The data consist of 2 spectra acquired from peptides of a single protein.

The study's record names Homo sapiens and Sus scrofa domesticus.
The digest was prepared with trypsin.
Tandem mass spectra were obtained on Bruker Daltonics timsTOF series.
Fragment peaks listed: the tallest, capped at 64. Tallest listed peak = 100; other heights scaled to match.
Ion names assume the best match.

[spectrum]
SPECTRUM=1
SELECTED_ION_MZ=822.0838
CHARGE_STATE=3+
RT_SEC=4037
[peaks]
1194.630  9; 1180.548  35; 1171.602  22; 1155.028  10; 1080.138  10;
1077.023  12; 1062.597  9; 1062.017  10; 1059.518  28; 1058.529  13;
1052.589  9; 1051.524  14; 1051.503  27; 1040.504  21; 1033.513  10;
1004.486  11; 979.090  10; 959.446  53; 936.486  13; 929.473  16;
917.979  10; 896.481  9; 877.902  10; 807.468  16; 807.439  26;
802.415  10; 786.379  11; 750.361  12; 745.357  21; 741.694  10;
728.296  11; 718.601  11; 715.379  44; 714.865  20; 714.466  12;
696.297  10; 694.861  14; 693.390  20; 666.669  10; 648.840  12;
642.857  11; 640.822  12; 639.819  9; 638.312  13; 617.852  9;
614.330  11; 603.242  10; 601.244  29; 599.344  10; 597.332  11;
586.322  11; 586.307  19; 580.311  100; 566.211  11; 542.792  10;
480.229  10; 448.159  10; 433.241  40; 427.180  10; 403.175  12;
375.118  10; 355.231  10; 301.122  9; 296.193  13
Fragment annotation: 433.24 -> y4, 580.31 -> y5, 693.39 -> y6, 807.44 -> y7, 936.49 -> y8, 1051.50 -> y9, 1180.55 -> y10, 614.33 -> b5, 715.38 -> b6, 959.45 -> b8, 1058.53 -> b9, 1171.60 -> b10, 638.31 -> y11-H2O²⁺, 694.86 -> y12-H2O²⁺, 296.19 -> b3-H2O, 1040.50 -> b9-H2O
Proposed sequence: VTIWNTEDVILEDENIFTGQK
Probability: 99%

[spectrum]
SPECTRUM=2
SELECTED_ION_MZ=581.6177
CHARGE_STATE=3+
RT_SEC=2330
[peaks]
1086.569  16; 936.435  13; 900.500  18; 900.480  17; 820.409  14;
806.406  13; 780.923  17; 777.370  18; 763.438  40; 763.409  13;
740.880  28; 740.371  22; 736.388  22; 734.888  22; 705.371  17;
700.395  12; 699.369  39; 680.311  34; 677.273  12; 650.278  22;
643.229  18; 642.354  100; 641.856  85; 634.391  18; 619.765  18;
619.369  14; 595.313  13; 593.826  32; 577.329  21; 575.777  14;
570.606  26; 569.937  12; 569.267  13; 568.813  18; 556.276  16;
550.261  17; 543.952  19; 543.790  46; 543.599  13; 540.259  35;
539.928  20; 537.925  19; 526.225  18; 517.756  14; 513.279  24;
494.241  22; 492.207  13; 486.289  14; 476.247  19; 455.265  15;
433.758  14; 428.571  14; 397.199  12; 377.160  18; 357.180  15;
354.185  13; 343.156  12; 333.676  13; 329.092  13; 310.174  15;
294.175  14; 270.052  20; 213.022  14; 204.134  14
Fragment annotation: 204.13 -> y3²⁺, 634.39 -> y5, 763.44 -> y6, 900.50 -> y7, 1086.57 -> y8, 543.79 -> y8²⁺, 641.86 -> y10²⁺, 699.37 -> y11²⁺, 734.89 -> y12²⁺, 329.09 -> b3-NH3, 357.18 -> internal-EQV, 494.24 -> internal-HEQV, 777.37 -> internal-PVWHEQ, 642.35 -> y10²⁺ iso1
Proposed sequence: NC[Carbamidomethyl]ADPVWHEQVIFK
Probability: 99%

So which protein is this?
Fer-1-like protein 6 (FER1L6, Q2WGJ9, Homo sapiens).